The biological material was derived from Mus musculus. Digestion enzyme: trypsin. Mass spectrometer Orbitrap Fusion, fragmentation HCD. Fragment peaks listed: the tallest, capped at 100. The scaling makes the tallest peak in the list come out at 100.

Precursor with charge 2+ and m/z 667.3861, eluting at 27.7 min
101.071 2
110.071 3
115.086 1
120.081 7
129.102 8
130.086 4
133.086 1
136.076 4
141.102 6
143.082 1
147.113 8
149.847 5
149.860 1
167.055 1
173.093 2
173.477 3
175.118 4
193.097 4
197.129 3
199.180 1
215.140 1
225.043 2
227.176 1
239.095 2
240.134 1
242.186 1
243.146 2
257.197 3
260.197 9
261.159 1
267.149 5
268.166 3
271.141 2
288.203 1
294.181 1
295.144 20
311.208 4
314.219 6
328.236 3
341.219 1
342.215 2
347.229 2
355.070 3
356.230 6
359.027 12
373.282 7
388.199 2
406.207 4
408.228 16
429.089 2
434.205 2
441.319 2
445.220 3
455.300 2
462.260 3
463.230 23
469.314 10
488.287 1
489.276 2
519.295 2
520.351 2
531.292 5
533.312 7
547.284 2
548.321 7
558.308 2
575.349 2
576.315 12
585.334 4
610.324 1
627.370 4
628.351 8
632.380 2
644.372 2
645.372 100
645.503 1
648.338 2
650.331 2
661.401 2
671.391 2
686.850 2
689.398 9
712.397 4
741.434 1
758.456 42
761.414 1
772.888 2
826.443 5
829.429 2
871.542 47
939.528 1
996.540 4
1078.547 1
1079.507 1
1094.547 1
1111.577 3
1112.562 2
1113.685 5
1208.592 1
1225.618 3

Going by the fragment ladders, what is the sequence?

The precursor sits at m/z 667.3861 with charge 2+, so the neutral mass is 1332.758 Da.

From the C-terminus, the y series, with water plus one proton (19.018) as its origin:
y1 175.118: +156.100 = R
y2 288.203: +113.085 = L/I
y4 548.321: +260.118 = tentatively L/I + M(+15.99), or P + Y, order unknown
y5 645.372: +97.051 = P
y6 758.456: +113.084 = L/I
y7 871.542: +113.086 = L/I
y? 1113.685: +242.143 = tentatively E + L/I, or K + N, order unknown
Subtracting the last y ion from MH+: 220.08 = tentatively G + Y, order unknown

Here is the b series, read from the N-terminus and starting from a proton (1.007):
b? 463.230: +462.223 = a gap, left open
b? 576.315: +113.085 = L/I
b? 689.398: +113.083 = L/I

Sequence with mass gaps: <220.08><242.143>LLP<260.118>LR. Mass does not tell L from I, so L stands for either.

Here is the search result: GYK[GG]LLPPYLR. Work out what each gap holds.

- GY: calculated 220.085, observed 220.08
- K[GG]: calculated 242.138, observed 242.143
- PY: calculated 260.116, observed 260.118
Whole peptide: calculated 1332.755 Da, measured 1332.758.

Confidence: 99%
Interpreted peaks: 136.076 (Imm-Y), 175.118 (y1), 193.097 (a2), 199.180 (internal-LL-28), 227.176 (internal-LL), 288.203 (y2), 328.236 (internal-K[GG]L-28), 356.230 (internal-K[GG]L), 406.207 (internal-YK[GG]), 445.220 (b3-18), 463.230 (b3), 469.314 (internal-K[GG]LL), 519.295 (internal-YK[GG]L), 531.292 (y4-17), 548.321 (y4), 558.308 (b4-18), 576.315 (b4), 628.351 (y5-17), 632.380 (internal-YK[GG]LL), 645.372 (y5), 661.401 (a5), 671.391 (b5-18), 689.398 (b5), 741.434 (y6-17), 758.456 (y6), 871.542 (y7), 1113.685 (y8)